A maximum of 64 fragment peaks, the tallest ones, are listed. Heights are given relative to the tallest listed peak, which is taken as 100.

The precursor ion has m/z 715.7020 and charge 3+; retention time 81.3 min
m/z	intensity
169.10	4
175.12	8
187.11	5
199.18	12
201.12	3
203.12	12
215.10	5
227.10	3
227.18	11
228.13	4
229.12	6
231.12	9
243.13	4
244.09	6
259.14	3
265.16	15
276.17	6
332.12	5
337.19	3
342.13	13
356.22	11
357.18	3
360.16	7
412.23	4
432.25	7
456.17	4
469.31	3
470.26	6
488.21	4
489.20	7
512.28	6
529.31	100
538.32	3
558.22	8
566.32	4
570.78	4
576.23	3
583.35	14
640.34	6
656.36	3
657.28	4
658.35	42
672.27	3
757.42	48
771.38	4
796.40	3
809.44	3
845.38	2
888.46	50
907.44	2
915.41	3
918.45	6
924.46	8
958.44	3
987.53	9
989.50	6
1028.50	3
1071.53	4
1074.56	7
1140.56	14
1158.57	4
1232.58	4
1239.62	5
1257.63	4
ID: ILELNPEDFSVMVEPGVTR
Probability: 99%
Lower-ranked matches: nothing close
Formula: C95H153N23O31S | Calculated mass: 2144.0824 Da | Matched intensity: 85% | Backbone bonds with an ion: 15 of 18 | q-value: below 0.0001 | Taxon: Bos taurus
Labelled peaks:
169.10	4	int. SV-H2O
175.12	8	y1
187.11	5	int. SV
199.18	12	a2
201.12	3	int. VT
203.12	12	int. VM-CO
215.10	5	unassigned
227.10	3	int. PE
227.18	11	b2
228.13	4	int. LN
229.12	6	int. VE
231.12	9	int. VM
243.13	4	int. LE
244.09	6	unassigned
259.14	3	y2-NH3
265.16	15	y5++
276.17	6	y2
332.12	5	unassigned
337.19	3	unassigned
342.13	13	int. PED
356.22	11	b3
357.18	3	int. ELN
360.16	7	int. MVE
412.23	4	unassigned
432.25	7	y4
456.17	4	int. NPED
469.31	3	b4
470.26	6	int. LELN
488.21	4	unassigned
489.20	7	int. PEDF
512.28	6	y5-NH3
529.31	100	y5
538.32	3	unassigned
558.22	8	unassigned
566.32	4	unassigned
570.78	4	unassigned
576.23	3	int. PEDFS
583.35	14	b5
640.34	6	y6-H2O
656.36	3	unassigned
657.28	4	unassigned
658.35	42	y6
672.27	3	unassigned
757.42	48	y7
771.38	4	unassigned
796.40	3	unassigned
809.44	3	b7
845.38	2	unassigned
888.46	50	y8
907.44	2	b8-NH3
915.41	3	unassigned
918.45	6	unassigned
924.46	8	b8
958.44	3	unassigned
987.53	9	y9
989.50	6	unassigned
1028.50	3	unassigned
1071.53	4	b9
1074.56	7	y10
1140.56	14	b10-H2O
1158.57	4	b10
1232.58	4	unassigned
1239.62	5	b11-H2O
1257.63	4	b11
Likely also present: VDEFVTHSLPFDQINEAFDLMHAGK (4+, m/z 715.85): 215.10 b2, 412.23 y4, 656.36 y6, 771.38 y7, 918.45 y8, 1028.50 b9

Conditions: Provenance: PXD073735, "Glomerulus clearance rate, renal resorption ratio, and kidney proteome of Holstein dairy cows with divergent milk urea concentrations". Sample: Bos taurus. Conditions of this sample: strain: German Holstein; material: kidney cortex and medulla; medium: total mixed ration, 15% crude protein. Enzyme: trypsin. The experiment used Q Exactive HF as its mass spectrometer.